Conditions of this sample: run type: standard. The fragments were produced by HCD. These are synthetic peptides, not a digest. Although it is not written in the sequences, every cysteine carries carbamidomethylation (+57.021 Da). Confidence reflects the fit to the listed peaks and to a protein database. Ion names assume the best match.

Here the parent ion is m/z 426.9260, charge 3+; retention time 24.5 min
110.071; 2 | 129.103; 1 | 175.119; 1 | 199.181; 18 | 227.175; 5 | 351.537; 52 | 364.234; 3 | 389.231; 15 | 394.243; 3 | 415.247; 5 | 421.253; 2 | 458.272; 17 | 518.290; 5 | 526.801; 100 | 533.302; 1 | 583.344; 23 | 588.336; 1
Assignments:
imm(H) 110.07
y1 175.12
a2 199.18
b2 227.18
y8^3+ 351.54
b3 364.23
y9^3+ 389.23
y6^2+ 394.24
precursor-NH3^3+ 421.25
y7^2+ 458.27
y4 518.29
y8^2+ 526.80
y9^2+ 583.34
Hits:
#1 LLHQLREITR 0.99
Formula: C56H99N19O15; Calculated monoisotopic mass: 1277.7568 Da; Precursor mass error: -0.5 ppm; Cleavages seen: 6 of 9; Precursor neutral mass: 1277.756 Da